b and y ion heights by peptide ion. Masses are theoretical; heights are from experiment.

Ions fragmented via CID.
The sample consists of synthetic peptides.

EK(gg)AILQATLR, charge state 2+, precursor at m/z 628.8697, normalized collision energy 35
[
288.203 = 8 [y_2+]
372.188 = 14 [b_2+]
389.251 = 24 [y_3+]
399.229 = 1 [b_6++]
407.761 = 1 [y_7++]
443.225 = 12 [b_3+]
460.288 = 52 [y_4+]
485.272 = 3 [b_8++]
541.814 = 2 [b_9++]
556.309 = 7 [b_4+]
564.348 = 8 [y_9++]
588.346 = 53 [y_5+]
669.393 = 7 [b_5+]
701.430 = 100 [y_6+]
797.452 = 6 [b_6+]
814.515 = 39 [y_7+]
868.489 = 6 [b_7+]
885.552 = 59 [y_8+]
969.536 = 3 [b_8+]
1082.620 = 3 [b_9+]
1127.690 = 3 [y_9+]
]

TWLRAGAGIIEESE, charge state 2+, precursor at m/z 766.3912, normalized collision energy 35
[
235.092 = 8 [y_2+]
288.134 = 9 [b_2+]
364.135 = 7 [y_3+]
401.218 = 5 [b_3+]
463.764 = 3 [b_9++]
493.178 = 14 [y_4+]
520.306 = 9 [b_10++]
557.319 = 19 [b_4+]
566.286 = 2 [y_11++]
584.827 = 10 [b_11++]
606.262 = 49 [y_5+]
622.828 = 12 [y_12++]
628.357 = 24 [b_5+]
649.349 = 28 [b_12++]
685.378 = 13 [b_6+]
692.865 = 96 [b_13++]
715.867 = 11 [y_13++]
719.346 = 6 [y_6+]
756.415 = 26 [b_7+]
776.367 = 5 [y_7+]
813.437 = 9 [b_8+]
847.404 = 6 [y_8+]
904.426 = 12 [y_9+]
926.521 = 100 [b_9+]
975.463 = 17 [y_10+]
1039.605 = 94 [b_10+]
1131.564 = 19 [y_11+]
1168.647 = 41 [b_11+]
1244.648 = 23 [y_12+]
1297.690 = 25 [b_12+]
1384.722 = 3 [b_13+]
]

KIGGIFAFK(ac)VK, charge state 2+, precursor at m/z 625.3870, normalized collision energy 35
[
242.186 = 5 [b_2+]
246.181 = 5 [y_2+]
299.208 = 2 [b_3+]
317.700 = 9 [y_5++]
344.213 = 1 [b_7++]
356.229 = 2 [b_4+]
416.287 = 7 [y_3+]
417.747 = 4 [b_8++]
447.776 = 1 [y_7++]
469.313 = 16 [b_5+]
476.287 = 3 [y_8++]
502.800 = 4 [b_9++]
552.334 = 3 [b_10++]
561.340 = 5 [y_10++]
563.355 = 10 [y_4+]
616.382 = 78 [b_6+]
634.392 = 11 [y_5+]
687.419 = 5 [b_7+]
781.461 = 49 [y_6+]
834.487 = 6 [b_8+]
894.545 = 8 [y_7+]
951.566 = 8 [y_8+]
1004.593 = 15 [b_9+]
1008.588 = 100 [y_9+]
1103.661 = 23 [b_10+]
1121.672 = 57 [y_10+]
]

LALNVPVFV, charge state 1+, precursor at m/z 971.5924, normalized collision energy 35
[
412.255 = 2 [b_4+]
461.276 = 100 [y_4+]
511.324 = 30 [b_5+]
560.344 = 7 [y_5+]
608.377 = 5 [b_6+]
674.387 = 4 [y_6+]
707.445 = 24 [b_7+]
787.471 = 6 [y_7+]
854.513 = 57 [b_8+]
]

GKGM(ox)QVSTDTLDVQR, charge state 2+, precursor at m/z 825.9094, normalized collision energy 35
[
303.178 = 5 [y_2+]
390.181 = 2 [b_4+]
402.246 = 35 [y_3+]
403.197 = 4 [b_8++]
511.235 = 2 [b_10++]
517.273 = 18 [y_4+]
518.239 = 6 [b_5+]
617.308 = 17 [b_6+]
630.357 = 7 [y_5+]
631.323 = 3 [y_11++]
704.340 = 6 [b_7+]
731.405 = 49 [y_6+]
733.351 = 7 [y_13++]
738.854 = 2 [b_14++]
797.399 = 5 [y_14++]
805.387 = 5 [b_8+]
846.432 = 19 [y_7+]
920.414 = 26 [b_9+]
947.479 = 22 [y_8+]
1021.462 = 4 [b_10+]
1034.511 = 100 [y_9+]
1133.580 = 30 [y_10+]
1134.546 = 20 [b_11+]
1249.573 = 31 [b_12+]
1261.638 = 12 [y_11+]
1348.641 = 6 [b_13+]
1408.674 = 3 [y_12+]
1465.695 = 10 [y_13+]
1476.700 = 5 [b_14+]
]

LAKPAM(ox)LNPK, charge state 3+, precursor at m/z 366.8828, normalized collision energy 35
[
157.115 = 5 [b_3++]
185.128 = 6 [b_2+]
244.166 = 1 [y_2+]
314.678 = 3 [b_6++]
358.208 = 1 [y_3+]
393.713 = 5 [y_7++]
457.760 = 64 [y_8++]
471.293 = 5 [y_4+]
493.279 = 100 [y_9++]
786.418 = 7 [y_7+]
]

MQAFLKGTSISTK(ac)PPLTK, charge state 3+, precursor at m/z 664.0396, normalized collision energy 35
[
248.160 = 2 [y_2+]
260.106 = 10 [b_2+]
331.143 = 6 [b_3+]
363.231 = 6 [y_6++]
413.755 = 7 [y_7++]
439.234 = 11 [b_8++]
457.271 = 20 [y_8++]
458.297 = 5 [y_4+]
478.212 = 4 [b_4+]
482.750 = 2 [b_9++]
513.813 = 4 [y_9++]
539.292 = 14 [b_10++]
555.350 = 100 [y_5+]
557.329 = 7 [y_10++]
582.808 = 11 [b_11++]
591.296 = 10 [b_5+]
607.853 = 5 [y_11++]
633.332 = 4 [b_12++]
636.364 = 9 [y_12++]
700.411 = 25 [y_13++]
718.384 = 29 [b_13++]
719.391 = 10 [b_6+]
725.456 = 14 [y_6+]
756.953 = 6 [y_14++]
766.911 = 4 [b_14++]
776.412 = 19 [b_7+]
815.437 = 1 [b_15++]
826.503 = 19 [y_7+]
830.488 = 16 [y_15++]
866.006 = 38 [y_16++]
871.979 = 4 [b_16++]
877.460 = 13 [b_8+]
913.535 = 26 [y_8+]
922.503 = 7 [b_17++]
930.035 = 6 [y_17++]
964.492 = 6 [b_9+]
1026.619 = 3 [y_9+]
1077.576 = 14 [b_10+]
1164.608 = 3 [b_11+]
1265.656 = 3 [b_12+]
]

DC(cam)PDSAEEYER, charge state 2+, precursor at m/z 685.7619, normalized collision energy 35
[
276.065 = 22 [b_2+]
304.162 = 2 [y_2+]
467.225 = 6 [y_3+]
488.145 = 1 [b_4+]
548.233 = 61 [y_9++]
575.177 = 3 [b_5+]
596.267 = 6 [y_4+]
628.248 = 8 [y_10++]
646.214 = 4 [b_6+]
725.310 = 11 [y_5+]
775.256 = 3 [b_7+]
796.347 = 8 [y_6+]
883.379 = 8 [y_7+]
904.299 = 3 [b_8+]
998.406 = 3 [y_8+]
1067.362 = 2 [b_9+]
1095.459 = 100 [y_9+]
1196.405 = 2 [b_10+]
]

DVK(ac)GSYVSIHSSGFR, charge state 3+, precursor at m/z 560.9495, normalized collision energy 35
[
215.103 = 5 [b_2+]
345.670 = 1 [y_6++]
385.208 = 19 [b_3+]
442.230 = 1 [b_4+]
445.728 = 3 [y_8++]
495.262 = 3 [y_9++]
553.273 = 2 [y_5+]
576.793 = 4 [y_10++]
620.309 = 8 [y_11++]
648.820 = 100 [y_12++]
690.332 = 2 [y_6+]
733.873 = 56 [y_13++]
890.448 = 1 [y_8+]
]

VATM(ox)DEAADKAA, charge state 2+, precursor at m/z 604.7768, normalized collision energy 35
[
289.187 = 7 [y_3+]
404.214 = 8 [y_4+]
419.196 = 4 [b_4+]
469.200 = 1 [y_9++]
475.251 = 16 [y_5+]
519.724 = 37 [y_10++]
524.734 = 24 [b_10++]
534.223 = 8 [b_5+]
546.288 = 43 [y_6+]
555.243 = 5 [y_11++]
560.253 = 100 [b_11++]
663.265 = 8 [b_6+]
675.331 = 7 [y_7+]
734.303 = 8 [b_7+]
790.358 = 14 [y_8+]
805.340 = 14 [b_8+]
920.367 = 29 [b_9+]
937.393 = 8 [y_9+]
1038.441 = 10 [y_10+]
1048.462 = 16 [b_10+]
1109.478 = 2 [y_11+]
]

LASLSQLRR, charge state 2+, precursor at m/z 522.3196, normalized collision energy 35
[
175.119 = 46 [y_1+]
185.128 = 18 [b_2+]
272.160 = 22 [b_3+]
286.685 = 2 [y_4++]
330.201 = 8 [y_5++]
331.220 = 6 [y_2+]
385.245 = 4 [b_4+]
386.743 = 16 [y_6++]
430.259 = 50 [y_7++]
435.264 = 6 [b_8++]
444.304 = 14 [y_3+]
465.778 = 36 [y_8++]
472.277 = 4 [b_5+]
572.363 = 8 [y_4+]
600.335 = 8 [b_6+]
659.395 = 14 [y_5+]
713.419 = 4 [b_7+]
772.479 = 4 [y_6+]
859.511 = 6 [y_7+]
869.520 = 100 [b_8+]
]

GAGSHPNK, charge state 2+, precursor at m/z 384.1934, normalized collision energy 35
[
129.066 = 37 [b_2+]
147.113 = 11 [y_1+]
186.087 = 5 [b_3+]
248.137 = 5 [y_4++]
254.119 = 2 [b_6++]
261.156 = 8 [y_2+]
273.119 = 8 [b_4+]
291.653 = 7 [y_5++]
311.141 = 7 [b_7++]
320.164 = 100 [y_6++]
355.683 = 32 [y_7++]
358.208 = 95 [y_3+]
410.178 = 62 [b_5+]
495.267 = 23 [y_4+]
507.231 = 4 [b_6+]
582.299 = 10 [y_5+]
621.274 = 25 [b_7+]
639.321 = 78 [y_6+]
]

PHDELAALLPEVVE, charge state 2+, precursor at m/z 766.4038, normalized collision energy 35
[
247.129 = 2 [y_2+]
346.197 = 1 [y_3+]
479.188 = 1 [b_4+]
529.287 = 1 [b_10++]
572.293 = 63 [y_5+]
592.273 = 3 [b_5+]
593.809 = 6 [b_11++]
643.343 = 33 [b_12++]
663.310 = 8 [b_6+]
685.377 = 43 [y_6+]
692.877 = 28 [b_13++]
717.877 = 2 [y_13++]
734.347 = 14 [b_7+]
798.461 = 5 [y_7+]
847.431 = 50 [b_8+]
869.498 = 4 [y_8+]
940.535 = 2 [y_9+]
960.515 = 100 [b_9+]
1057.568 = 2 [b_10+]
1186.610 = 4 [b_11+]
1285.679 = 8 [b_12+]
]